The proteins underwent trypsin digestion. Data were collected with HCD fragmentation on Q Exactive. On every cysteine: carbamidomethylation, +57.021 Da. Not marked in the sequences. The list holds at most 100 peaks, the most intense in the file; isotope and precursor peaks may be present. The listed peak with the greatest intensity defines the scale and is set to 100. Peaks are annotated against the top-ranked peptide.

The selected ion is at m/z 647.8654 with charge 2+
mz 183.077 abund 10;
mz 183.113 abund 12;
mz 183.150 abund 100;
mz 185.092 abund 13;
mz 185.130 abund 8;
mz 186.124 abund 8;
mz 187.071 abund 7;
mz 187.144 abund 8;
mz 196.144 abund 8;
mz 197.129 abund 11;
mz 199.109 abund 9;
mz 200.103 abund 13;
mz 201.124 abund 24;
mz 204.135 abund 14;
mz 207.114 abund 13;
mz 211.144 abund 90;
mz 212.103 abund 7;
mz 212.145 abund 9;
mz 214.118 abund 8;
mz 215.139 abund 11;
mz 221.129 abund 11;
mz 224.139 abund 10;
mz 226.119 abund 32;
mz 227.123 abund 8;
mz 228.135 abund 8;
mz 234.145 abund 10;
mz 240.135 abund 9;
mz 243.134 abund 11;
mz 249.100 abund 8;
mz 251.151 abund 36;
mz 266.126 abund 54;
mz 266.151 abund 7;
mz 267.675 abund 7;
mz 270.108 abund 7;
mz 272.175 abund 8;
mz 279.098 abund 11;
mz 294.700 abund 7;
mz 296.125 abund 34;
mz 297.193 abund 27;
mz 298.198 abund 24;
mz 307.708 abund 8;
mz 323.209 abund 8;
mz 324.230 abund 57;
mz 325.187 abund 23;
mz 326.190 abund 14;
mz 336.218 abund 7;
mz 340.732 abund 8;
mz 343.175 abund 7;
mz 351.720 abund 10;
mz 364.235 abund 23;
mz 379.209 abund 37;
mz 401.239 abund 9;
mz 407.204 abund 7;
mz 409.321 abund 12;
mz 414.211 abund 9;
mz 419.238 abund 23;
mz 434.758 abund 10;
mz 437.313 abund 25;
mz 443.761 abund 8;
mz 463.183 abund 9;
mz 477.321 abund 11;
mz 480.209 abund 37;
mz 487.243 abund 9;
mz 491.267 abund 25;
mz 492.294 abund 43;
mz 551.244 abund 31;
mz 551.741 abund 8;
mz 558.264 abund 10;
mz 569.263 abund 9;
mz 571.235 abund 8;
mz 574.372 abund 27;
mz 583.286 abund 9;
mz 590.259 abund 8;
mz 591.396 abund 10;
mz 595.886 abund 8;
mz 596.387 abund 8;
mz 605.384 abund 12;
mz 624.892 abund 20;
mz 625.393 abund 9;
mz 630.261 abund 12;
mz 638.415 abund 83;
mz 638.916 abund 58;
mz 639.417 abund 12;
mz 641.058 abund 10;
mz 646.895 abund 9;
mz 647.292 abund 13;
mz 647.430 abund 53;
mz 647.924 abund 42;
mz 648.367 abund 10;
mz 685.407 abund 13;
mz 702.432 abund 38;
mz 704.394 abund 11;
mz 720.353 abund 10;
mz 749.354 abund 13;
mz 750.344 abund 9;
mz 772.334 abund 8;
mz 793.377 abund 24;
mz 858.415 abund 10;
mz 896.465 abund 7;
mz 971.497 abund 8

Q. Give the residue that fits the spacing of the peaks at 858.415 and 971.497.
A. Subtraction gives 113.082, which matches the residue mass of leucine or isoleucine (L/I) (113.084).

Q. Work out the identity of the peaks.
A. 296.125: y2; 480.209: y4; 858.415: y7; 971.497: y8; 211.144: b2; 324.230: b3; 437.313: b4; 279.098: y2-17; 463.183: y4-17; 590.259: y5-18; 183.150: a2; 409.321: a4; 364.235: int. LIH; 379.209: int. IHQ; 477.321: int. LLIH; 492.294: int. LIHQ; 574.372: int. PLLIH; 702.432: int. PLLIHQ

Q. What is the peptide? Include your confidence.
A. IPLLIHQPSYN
Est. probability: 95%